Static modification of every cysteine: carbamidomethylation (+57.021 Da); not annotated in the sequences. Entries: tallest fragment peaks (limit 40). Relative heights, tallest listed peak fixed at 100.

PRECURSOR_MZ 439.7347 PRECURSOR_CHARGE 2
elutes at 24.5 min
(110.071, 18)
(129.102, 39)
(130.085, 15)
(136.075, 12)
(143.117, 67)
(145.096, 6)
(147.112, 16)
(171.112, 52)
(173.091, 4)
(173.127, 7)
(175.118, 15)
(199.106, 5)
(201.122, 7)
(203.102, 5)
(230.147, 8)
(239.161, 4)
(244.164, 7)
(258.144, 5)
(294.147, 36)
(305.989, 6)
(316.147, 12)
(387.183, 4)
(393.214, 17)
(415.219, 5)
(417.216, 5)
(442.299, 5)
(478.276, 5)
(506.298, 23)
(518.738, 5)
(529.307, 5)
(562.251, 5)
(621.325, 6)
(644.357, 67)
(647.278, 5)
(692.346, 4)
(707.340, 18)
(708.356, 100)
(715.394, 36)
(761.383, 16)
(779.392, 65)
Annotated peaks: 129.102 is y1-H2O, 130.085 is y1-NH3, 143.117 is a2, 147.112 is y1, 171.112 is b2, 230.147 is a3, 258.144 is b3, 294.147 is y2, 316.147 is int(SDL), 387.183 is int(ASDL), 393.214 is y3, 415.219 is int(SDLV), 442.299 is y4-CH4SO, 506.298 is y4, 621.325 is y5, 644.357 is y6-CH4SO, 708.356 is y6, 715.394 is y7-CH4SO, 761.383 is y7-H2O, 779.392 is y7
Suggested sequence: VASDLVM(ox)K - confident, 99%
Theoretical neutral mass: 877.4579 Da | Share of listed intensity explained: 80% | Protein match: UDP-glucose:glycoprotein glucosyltransferase 1 (UGGT1, Q9NYU2) | Location: 942-949 | Neutral mass: 877.455 Da

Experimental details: Material from Homo sapiens was analysed. Precursor fragmentation: HCD.